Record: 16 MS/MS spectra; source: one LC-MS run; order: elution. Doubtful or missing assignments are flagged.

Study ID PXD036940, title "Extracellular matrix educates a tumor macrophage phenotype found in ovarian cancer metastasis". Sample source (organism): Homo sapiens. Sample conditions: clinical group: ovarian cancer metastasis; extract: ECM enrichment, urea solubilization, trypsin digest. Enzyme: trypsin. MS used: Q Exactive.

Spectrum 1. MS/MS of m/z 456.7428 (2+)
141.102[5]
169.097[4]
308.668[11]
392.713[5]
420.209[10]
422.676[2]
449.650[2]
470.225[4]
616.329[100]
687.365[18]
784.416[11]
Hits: {"GAPAPVSGEK": "90%"}
Calculated mass: 911.4712 Da
Share of listed intensity explained: 98%
Protein's organism: Homo sapiens
Marked peaks: 141.102: int(AP-28), 169.097: int(AP), 308.668: y6^2, 392.713: y8^2, 420.209: y4, 470.225: int(PVSGE), 616.329: y6, 687.365: y7, 784.416: y8

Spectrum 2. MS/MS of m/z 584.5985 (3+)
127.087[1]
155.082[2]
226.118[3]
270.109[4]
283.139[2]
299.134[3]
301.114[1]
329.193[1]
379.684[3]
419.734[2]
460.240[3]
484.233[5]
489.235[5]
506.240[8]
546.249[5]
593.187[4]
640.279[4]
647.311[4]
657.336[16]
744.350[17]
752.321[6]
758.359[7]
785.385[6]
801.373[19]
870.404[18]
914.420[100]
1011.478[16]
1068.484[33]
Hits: {"NGETGPQGPP[Oxidation]GPTGP[Oxidation]GGDK": "75%"}
Marked peaks: 127.087: int(GP-28), 155.082: int(GP), 226.118: int(PQ), 283.139: int(GPQ), 301.114: b3, 489.235: y5, 506.240: y11^2, 546.249: y6, 647.311: y7, 744.350: y8, 801.373: y9, 914.420: y10, 1011.478: y11, 1068.484: y12

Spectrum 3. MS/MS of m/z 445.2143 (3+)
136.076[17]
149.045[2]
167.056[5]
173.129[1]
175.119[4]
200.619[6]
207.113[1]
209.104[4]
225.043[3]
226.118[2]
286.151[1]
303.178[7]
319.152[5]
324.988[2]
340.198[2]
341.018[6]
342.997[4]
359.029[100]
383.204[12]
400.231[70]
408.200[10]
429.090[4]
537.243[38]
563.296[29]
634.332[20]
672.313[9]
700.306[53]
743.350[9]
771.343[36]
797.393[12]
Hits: {"HAQAQ[Deamidated]YAYPGAR": "98%"}
Calculated mass: 1332.6211 Da
Share of listed intensity explained: 73%
Protein's organism: Homo sapiens
Marked peaks: 136.076: Imm-Y, 175.119: y1, 200.619: y4^2, 209.104: b2, 226.118: int(PGA), 286.151: y3-17, 303.178: y3, 319.152: b3-18, 383.204: y4-17, 400.231: y4, 408.200: b4, 537.243: b5, 563.296: y5, 634.332: y6, 672.313: a6, 700.306: b6, 743.350: a7, 771.343: b7, 797.393: y7

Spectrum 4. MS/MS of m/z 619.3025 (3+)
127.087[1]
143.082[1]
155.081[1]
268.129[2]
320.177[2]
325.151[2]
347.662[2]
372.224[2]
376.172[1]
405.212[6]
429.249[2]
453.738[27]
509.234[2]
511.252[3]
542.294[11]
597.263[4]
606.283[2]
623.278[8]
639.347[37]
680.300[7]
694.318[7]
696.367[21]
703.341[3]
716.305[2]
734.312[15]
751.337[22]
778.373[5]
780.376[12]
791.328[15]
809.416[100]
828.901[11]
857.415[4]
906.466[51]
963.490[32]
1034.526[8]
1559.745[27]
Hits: {"VGPP[Oxidation]GSNGNPGPP[Oxidation]GPPGPSGK": "25%", "VGPPGSNGNP[Oxidation]GPP[Oxidation]GPPGPSGK": "10%"}
Marked peaks (top candidate): 127.087: int(GP-28), 155.081: int(GP), 268.129: int(GPP[Oxidation]), 320.177: y7^2, 325.151: int(GPP[Oxidation]G), 405.212: y9^2, 453.738: y10^2, 511.252: b6, 542.294: y6, 639.347: y7, 696.367: y8, 809.416: y9, 906.466: y10, 963.490: y11

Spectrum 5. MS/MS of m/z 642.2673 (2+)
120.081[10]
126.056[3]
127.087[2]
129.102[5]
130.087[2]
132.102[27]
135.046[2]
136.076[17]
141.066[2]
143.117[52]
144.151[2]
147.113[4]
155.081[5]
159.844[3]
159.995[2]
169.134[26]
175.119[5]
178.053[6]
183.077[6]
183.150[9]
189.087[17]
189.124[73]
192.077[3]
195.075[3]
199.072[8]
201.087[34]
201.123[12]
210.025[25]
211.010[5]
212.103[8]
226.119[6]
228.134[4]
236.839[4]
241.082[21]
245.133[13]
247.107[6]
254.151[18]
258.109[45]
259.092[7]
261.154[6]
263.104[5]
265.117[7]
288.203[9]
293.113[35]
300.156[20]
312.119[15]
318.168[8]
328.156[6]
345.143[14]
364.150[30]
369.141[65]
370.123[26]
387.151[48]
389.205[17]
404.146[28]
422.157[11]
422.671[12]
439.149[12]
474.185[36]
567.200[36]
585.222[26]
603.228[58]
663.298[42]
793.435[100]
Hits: {"SEQEEYEAEGI": "99%"}
Calculated mass: 1282.5201 Da
Share of listed intensity explained: 50%
Protein's organism: Homo sapiens
Marked peaks: 132.102: y1, 136.076: Imm-Y, 189.087: a2, 189.124: y2, 199.072: b2-18, 258.109: int(AEG), 300.156: y3-18, 318.168: y3, 345.143: b3, 364.150: int(YEA), 369.141: int(EQE-18), 387.151: int(EQE), 389.205: y4, 404.146: int(EEY-18), 422.157: int(EEY), 474.185: b4, 585.222: b5-18, 603.228: b5, 663.298: y6-18

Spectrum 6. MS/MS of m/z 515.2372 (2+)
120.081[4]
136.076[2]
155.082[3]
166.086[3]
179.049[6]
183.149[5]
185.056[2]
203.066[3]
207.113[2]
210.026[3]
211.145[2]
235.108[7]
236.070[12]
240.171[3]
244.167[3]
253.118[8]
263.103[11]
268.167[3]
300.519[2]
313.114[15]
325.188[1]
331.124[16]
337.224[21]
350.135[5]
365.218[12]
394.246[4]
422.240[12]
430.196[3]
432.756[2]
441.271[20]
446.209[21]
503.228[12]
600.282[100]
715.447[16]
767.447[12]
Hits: {"DSQVPGPIGC[Carbamidomethyl]": "99%"}
Calculated mass: 1028.4597 Da
Share of listed intensity explained: 64%
Protein's organism: Homo sapiens
Marked peaks: 155.082: int(PG), 179.049: y1, 183.149: int(PI-28), 185.056: b2-18, 203.066: b2, 211.145: int(PI), 236.070: y2, 268.167: int(GPI), 313.114: b3-18, 325.188: int(QVP), 331.124: b3, 365.218: int(PGPI), 422.240: int(PGPIG), 430.196: b4, 446.209: y4, 503.228: y5, 600.282: y6

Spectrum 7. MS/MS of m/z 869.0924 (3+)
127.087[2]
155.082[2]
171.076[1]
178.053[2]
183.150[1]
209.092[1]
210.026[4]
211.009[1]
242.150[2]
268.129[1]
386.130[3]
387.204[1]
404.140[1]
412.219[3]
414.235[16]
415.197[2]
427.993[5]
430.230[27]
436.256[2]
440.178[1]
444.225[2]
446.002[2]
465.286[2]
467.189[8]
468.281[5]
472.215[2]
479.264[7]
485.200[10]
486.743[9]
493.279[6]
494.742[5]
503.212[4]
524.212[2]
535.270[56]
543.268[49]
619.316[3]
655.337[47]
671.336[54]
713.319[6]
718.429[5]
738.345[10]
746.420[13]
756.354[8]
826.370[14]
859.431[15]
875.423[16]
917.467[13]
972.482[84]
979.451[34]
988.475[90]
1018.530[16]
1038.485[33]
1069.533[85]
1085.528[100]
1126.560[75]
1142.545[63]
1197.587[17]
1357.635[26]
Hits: {"GSDGSVGPVGPAGPIGSAGPP[Oxidation]GFP[Oxidation]GAP[Oxidation]GP[Oxidation]K": "30%"}
Marked peaks: 127.087: int(GP-28), 155.082: int(GP), 171.076: int(P[Oxidation]G), 242.150: y2-18, 268.129: int(GPP[Oxidation]), 386.130: b5-18, 404.140: b5, 412.219: y4-18, 415.197: int(PP[Oxidation]GF), 430.230: y4, 436.256: int(PAGPI), 479.264: int(PVGPAG), 485.200: b6-18, 493.279: int(PAGPIG), 494.742: y10^2, 503.212: b6, 543.268: y11^2, 671.336: y7, 738.345: b9-18, 756.354: b9, 875.423: y9, 988.475: y10, 1038.485: b13, 1085.528: y11, 1142.545: y12, 1357.635: y15

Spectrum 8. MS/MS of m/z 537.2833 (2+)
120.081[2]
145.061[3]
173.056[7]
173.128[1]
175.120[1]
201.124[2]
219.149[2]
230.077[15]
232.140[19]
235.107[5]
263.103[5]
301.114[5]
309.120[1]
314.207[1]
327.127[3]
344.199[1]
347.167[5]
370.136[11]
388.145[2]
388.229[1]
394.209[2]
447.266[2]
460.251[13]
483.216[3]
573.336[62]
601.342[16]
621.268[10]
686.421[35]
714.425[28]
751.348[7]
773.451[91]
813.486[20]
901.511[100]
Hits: {"[Carbamyl]-EGASILLDGR": "90%"}
Calculated mass: 1072.5513 Da
Share of listed intensity explained: 78%
Protein's organism: Homo sapiens
Marked peaks: 145.061: a1, 173.056: b1, 173.128: int(SI-28), 175.120: y1, 201.124: int(SI), 230.077: b2, 232.140: y2, 301.114: b3, 314.207: int(SIL), 347.167: y3, 370.136: b4-18, 388.145: b4, 460.251: y4, 483.216: b5-18, 573.336: y5, 686.421: y6, 773.451: y7, 901.511: y9

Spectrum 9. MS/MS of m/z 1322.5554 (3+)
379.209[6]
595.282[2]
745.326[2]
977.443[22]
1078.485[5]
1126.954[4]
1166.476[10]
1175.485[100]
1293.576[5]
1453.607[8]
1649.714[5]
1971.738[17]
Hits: {"IEC[Carbamidomethyl]QDVLDC[Carbamidomethyl]ADPVTPPGEC[Carbamidomethyl]C[Carbamidomethyl]PVC[Carbamidomethyl]SQTPGGGNTN[Deamidated]FGR": "75%", "IEC[Carbamidomethyl]QDVLDC[Carbamidomethyl]ADPVTPPGEC[Carbamidomethyl]C[Carbamidomethyl]PVC[Carbamidomethyl]SQTPGGGN[Deamidated]TNFGR": "10%"}
Protein's organism: Homo sapiens
Marked peaks (top candidate): 379.209: y3, 595.282: y5, 745.326: b6, 977.443: y10, 1078.485: y11, 1126.954: y21^2, 1166.476: y22-18^2, 1175.485: y22^2, 1293.576: y13, 1453.607: y14, 1649.714: y16

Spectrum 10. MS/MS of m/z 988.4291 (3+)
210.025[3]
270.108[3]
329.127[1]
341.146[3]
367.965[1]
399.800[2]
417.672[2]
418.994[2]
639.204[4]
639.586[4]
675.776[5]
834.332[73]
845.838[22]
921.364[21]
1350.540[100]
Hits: {"SLTDINELVC[Carbamidomethyl]GAPGDAPC[Carbamidomethyl]ATSPC[Carbamidomethyl]GGAGC[Carbamidomethyl]R": "60%"}
Marked peaks: 270.108: int(PGD), 329.127: int(APC[Carbamidomethyl]), 341.146: int(APGD), 417.672: y8^2, 675.776: y13^2, 834.332: y8, 845.838: y17^2, 921.364: y9, 1350.540: y13

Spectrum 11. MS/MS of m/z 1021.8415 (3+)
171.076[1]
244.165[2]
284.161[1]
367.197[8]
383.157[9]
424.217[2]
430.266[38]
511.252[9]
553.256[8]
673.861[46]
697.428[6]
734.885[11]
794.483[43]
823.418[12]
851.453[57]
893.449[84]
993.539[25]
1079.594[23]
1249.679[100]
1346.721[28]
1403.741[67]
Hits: {"GIP[Oxidation]GPVGEQGLP[Oxidation]GSP[Oxidation]GPDGPP[Oxidation]GPMGPPGLP[Oxidation]GLK": "35%"}
Marked peaks: 171.076: int(P[Oxidation]G), 284.161: b3, 367.197: int(P[Oxidation]GPV), 383.157: int(P[Oxidation]GPD), 430.266: y4, 511.252: int(PVGEQ), 673.861: y14^2, 697.428: y7, 794.483: y8, 893.449: y19^2, 1079.594: y11, 1249.679: y13, 1346.721: y14, 1403.741: y15

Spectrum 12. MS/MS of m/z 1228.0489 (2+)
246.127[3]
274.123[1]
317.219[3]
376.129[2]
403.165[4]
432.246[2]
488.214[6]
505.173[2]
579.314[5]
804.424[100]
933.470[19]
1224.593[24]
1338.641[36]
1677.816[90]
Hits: {"C[Carbamidomethyl]IEM[Oxidation]GGNPLENSGFEPGAFDGLK": "90%"}
Calculated mass: 2454.0832 Da
Share of listed intensity explained: 99%
Protein's organism: Homo sapiens
Marked peaks: 246.127: a2, 274.123: b2, 317.219: y3, 376.129: int(M[Oxidation]GGN), 403.165: b3, 432.246: y4, 488.214: int(PGAFD), 579.314: y5, 804.424: y8, 933.470: y9, 1224.593: y12, 1338.641: y13, 1677.816: y16

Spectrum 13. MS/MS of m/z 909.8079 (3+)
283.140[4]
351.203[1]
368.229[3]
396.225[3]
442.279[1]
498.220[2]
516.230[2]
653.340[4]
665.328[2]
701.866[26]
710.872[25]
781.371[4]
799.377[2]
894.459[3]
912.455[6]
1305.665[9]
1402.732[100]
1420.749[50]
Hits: {"IADTN[Ammonia-loss]ITSIPQGLPPSLTELHLDGNK": "35%"}
Marked peaks: 283.140: int(PQG), 396.225: int(IPQG), 498.220: b5, 653.340: y12-18^2, 665.328: y6-18, 701.866: y13-18^2, 710.872: y13^2, 781.371: b8-18, 799.377: b8, 894.459: b9-18, 912.455: b9, 1305.665: y12-18, 1402.732: y13-18, 1420.749: y13

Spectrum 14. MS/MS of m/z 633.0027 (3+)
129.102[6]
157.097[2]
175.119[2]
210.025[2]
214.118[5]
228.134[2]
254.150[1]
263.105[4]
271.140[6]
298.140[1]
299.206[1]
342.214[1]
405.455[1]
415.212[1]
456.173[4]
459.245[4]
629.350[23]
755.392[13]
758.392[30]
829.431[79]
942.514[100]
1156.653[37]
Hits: {"[Carbamyl]-IGGVQQDTILAEGLHFR": "85%"}
Calculated mass: 1895.9854 Da
Share of listed intensity explained: 95%
Protein's organism: Homo sapiens
Marked peaks: 129.102: a1, 157.097: b1, 175.119: y1, 214.118: b2, 228.134: int(VQ), 271.140: b3, 459.245: y3, 629.350: y5, 755.392: y13-18^2, 758.392: y6, 829.431: y7, 942.514: y8, 1156.653: y10

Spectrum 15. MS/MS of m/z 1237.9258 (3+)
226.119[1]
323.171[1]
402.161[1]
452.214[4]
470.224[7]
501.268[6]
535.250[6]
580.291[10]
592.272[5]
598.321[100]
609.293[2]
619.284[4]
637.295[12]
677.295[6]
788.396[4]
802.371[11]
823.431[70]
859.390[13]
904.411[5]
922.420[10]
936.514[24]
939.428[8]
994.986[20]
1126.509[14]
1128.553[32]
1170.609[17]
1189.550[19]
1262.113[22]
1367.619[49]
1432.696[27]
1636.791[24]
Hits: {"TGDAGPVGPP[Oxidation]GP[Oxidation]PGP[Oxidation]PGP[Oxidation]PGPPSAGFDFSFLPQPPQEK": "30%"}
Marked peaks: 226.119: int(PQ), 323.171: int(PQP), 402.161: b5, 452.214: int(PPQE), 501.268: y4, 535.250: int(PP[Oxidation]GP[Oxidation]PG), 598.321: y5, 637.295: b8-18, 823.431: y7, 904.411: b11-18, 922.420: b11, 936.514: y8, 994.986: y18^2, 1128.553: y21^2, 1170.609: y10, 1189.550: b14, 1262.113: y24^2, 1432.696: y12, 1636.791: y14

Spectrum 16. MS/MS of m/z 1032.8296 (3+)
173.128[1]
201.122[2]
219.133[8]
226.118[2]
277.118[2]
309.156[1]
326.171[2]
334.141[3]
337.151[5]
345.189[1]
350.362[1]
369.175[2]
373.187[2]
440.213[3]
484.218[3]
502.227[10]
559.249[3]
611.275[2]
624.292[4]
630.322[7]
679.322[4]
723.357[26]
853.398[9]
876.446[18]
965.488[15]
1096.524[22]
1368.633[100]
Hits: {"GMNALHVLEMSANPLDNNGIEPGAFEGVTV": "60%"}
Marked peaks: 201.122: y2-18, 219.133: y2, 226.118: int(PGA), 277.118: int(FE), 326.171: int(PLD), 334.141: int(FEG), 373.187: int(PGAF), 440.213: int(NPLD), 502.227: int(PGAFE), 559.249: int(PGAFEG), 611.275: int(PLDNNG), 624.292: b6, 723.357: b7, 876.446: y9, 965.488: b9, 1096.524: b10, 1368.633: b13